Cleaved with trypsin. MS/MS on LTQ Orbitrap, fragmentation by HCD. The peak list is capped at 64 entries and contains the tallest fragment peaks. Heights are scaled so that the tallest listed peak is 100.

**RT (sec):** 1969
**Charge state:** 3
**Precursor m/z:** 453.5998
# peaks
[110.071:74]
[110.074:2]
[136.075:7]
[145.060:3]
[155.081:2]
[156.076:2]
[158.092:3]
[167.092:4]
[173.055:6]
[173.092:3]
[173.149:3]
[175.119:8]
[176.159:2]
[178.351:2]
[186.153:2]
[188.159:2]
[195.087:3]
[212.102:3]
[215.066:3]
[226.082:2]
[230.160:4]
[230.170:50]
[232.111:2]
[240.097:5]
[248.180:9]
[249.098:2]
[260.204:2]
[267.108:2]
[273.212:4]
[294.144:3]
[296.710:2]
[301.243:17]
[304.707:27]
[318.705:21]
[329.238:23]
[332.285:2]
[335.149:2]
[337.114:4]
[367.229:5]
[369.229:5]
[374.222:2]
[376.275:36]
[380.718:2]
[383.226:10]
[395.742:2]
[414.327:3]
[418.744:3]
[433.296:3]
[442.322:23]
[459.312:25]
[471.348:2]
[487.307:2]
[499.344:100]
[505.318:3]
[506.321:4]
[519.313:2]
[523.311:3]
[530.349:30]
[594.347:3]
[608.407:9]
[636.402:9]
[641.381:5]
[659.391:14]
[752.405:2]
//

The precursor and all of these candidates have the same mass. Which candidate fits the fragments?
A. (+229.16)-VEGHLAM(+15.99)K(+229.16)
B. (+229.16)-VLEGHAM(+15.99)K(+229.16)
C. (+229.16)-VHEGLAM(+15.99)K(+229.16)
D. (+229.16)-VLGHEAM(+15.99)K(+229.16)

The peptide is (+229.16)-VLGHEAM(+15.99)K(+229.16) (D). Matched b and y fragment ions: 6 for A, 7 for B, 6 for C and 10 for D.

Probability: 99%
Interpreted peaks: 499.344 [b3] | 110.071 [H immonium] | 230.170 [tag ion] | 376.275 [y1] | 530.349 [y3-CH4SO] | 459.312 [y2-CH4SO] | 329.238 [b1] | 442.322 [b2] | 318.705 [b4++] | 301.243 [a1] | 659.391 [y4-CH4SO] | 383.226 [b5++] | 608.407 [a4] | 636.402 [b4] | 167.092 [int(GH-CO)] | 414.327 [a2] | 418.744 [b6++] | 594.347 [y3] | 195.087 [int(GH)] | 523.311 [y2] | 471.348 [a3] | 374.222 [b5-H2O++] | 267.108 [int(HE)] | 249.098 [int(HE-H2O)]